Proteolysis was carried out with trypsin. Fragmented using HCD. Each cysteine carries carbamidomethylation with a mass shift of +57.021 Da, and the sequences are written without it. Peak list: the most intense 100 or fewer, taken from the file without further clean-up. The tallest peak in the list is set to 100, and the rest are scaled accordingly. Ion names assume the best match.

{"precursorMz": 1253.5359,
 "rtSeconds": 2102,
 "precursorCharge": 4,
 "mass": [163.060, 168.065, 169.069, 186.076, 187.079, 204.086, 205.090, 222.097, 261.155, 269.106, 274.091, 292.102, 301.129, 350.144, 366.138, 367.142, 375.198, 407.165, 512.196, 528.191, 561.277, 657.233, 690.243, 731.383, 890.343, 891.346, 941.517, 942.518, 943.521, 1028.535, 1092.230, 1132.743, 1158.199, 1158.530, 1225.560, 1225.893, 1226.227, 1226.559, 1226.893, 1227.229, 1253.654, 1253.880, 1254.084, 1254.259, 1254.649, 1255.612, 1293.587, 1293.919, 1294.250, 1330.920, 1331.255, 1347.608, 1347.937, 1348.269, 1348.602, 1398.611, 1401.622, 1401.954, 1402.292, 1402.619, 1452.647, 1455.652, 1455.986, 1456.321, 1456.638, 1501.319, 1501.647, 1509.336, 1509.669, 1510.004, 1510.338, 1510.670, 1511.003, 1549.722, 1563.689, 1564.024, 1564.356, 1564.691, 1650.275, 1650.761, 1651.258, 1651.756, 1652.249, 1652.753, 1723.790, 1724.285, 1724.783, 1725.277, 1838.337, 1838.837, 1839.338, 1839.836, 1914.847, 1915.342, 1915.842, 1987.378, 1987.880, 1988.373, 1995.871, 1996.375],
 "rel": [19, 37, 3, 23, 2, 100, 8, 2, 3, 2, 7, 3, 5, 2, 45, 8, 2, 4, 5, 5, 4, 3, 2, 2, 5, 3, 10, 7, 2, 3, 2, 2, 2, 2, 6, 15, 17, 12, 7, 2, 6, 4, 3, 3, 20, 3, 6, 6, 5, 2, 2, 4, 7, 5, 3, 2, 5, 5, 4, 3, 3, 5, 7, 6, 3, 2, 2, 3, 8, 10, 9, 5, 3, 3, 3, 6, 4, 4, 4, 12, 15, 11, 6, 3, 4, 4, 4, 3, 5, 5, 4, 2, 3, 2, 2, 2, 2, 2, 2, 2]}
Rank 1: not identified
Measured neutral mass: 5010.114 Da